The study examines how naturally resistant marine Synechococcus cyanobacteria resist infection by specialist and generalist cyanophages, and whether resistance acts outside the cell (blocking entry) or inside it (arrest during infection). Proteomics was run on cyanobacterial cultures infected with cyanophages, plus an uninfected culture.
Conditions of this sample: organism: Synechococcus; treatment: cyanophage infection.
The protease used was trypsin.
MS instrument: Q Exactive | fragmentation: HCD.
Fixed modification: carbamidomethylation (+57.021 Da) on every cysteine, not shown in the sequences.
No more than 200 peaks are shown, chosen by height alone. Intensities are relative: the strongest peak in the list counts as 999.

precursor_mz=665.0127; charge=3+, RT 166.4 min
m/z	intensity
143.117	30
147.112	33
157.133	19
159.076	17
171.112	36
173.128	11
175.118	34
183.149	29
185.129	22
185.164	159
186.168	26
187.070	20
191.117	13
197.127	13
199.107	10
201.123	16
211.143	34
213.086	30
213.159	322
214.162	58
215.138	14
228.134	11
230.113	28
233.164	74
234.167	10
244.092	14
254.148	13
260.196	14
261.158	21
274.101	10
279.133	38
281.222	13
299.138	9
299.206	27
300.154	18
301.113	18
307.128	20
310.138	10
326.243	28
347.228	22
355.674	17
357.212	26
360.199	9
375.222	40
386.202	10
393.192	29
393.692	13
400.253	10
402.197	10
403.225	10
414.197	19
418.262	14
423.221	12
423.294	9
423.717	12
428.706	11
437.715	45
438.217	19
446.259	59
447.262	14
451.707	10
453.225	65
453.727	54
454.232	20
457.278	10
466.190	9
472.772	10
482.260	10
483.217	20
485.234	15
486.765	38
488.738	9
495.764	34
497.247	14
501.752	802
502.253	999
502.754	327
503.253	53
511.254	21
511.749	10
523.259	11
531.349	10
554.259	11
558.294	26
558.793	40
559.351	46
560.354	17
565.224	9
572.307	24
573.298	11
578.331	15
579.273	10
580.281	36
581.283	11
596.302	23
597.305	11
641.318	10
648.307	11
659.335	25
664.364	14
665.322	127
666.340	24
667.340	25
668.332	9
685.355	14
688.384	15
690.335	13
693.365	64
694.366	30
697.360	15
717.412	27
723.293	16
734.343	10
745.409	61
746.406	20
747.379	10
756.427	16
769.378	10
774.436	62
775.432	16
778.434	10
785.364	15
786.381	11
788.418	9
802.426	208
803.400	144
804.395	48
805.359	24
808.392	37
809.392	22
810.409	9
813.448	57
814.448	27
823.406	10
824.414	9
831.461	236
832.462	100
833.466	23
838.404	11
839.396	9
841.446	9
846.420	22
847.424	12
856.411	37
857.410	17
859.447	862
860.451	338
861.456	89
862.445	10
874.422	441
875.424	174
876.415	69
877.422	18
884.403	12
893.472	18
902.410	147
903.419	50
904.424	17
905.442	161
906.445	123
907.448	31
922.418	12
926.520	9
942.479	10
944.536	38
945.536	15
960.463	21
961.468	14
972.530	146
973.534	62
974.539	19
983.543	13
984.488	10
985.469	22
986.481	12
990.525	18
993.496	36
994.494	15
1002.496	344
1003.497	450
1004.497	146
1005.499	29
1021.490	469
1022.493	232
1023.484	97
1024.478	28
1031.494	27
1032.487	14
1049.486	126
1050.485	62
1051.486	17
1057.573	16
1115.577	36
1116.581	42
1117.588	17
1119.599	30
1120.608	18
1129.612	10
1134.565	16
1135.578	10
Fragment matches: 147.112 y1+ +K, 260.196 y2+ +L, 375.222 y3+ +S(+27.99), 446.259 y4+ +A, 688.384 y6+ +EL, 745.409 y7+ +G, 802.426 y8+ +G, 859.447 y9+ +G, 972.530 y10+ +I, 486.765 y10++, 1119.599 y11+ +F, 299.206 b3+ +KAV, 457.278 b5+ +SA, 572.307 b6+ +D, 659.335 b7+ +S, 402.197 b9++ +SG, 874.422 b10+ +A, 437.715 b10++, 1021.490 b11+ +F, 511.254 b11++, 1134.565 b12+ +I, 596.302 b13++ +G, 357.212 y3-H2O+, 839.396 y18-NH3++, 641.318 b7-H2O+, 393.192 b9-H2O++, 856.411 b10-H2O+, 428.706 b10-H2O++, 993.496 a11+, 143.117 internal-AV-CO, 157.133 internal-LA-CO, 159.076 internal-SA, 171.112 internal-AV, 185.129 internal-LA, 187.070 internal-AD, 228.134 internal-IGG, 233.164 internal-FI-CO, 244.092 internal-GGE, 261.158 internal-FI, 274.101 internal-SAD, 300.154 internal-GEL, 301.113 internal-GGGE, 234.167 internal-FI-CO iso1, 393.692 b9-H2O++ iso1, 438.217 b10++ iso1, 447.262 y4+ iso1, 746.406 y7+ iso1, 857.410 b10-H2O+ iso1, 860.451 y9+ iso1, 861.456 y9+ iso2, 875.424 b10+ iso1, 973.534 y10+ iso1, 974.539 y10+ iso2, 994.494 a11+ iso1, 1022.493 b11+ iso1, 1120.608 y11+ iso1, 1135.578 b12+ iso1
Top candidate: KAVSADSSGAFIGGGELAS(+27.99)LK
Reliability: 0.90
Not ruled out: none in contention
Modifications: formylation on S19
Calculated monoisotopic mass: 1992.0164 Da
Error: -0.1 ppm
Observed mass: 1992.016 Da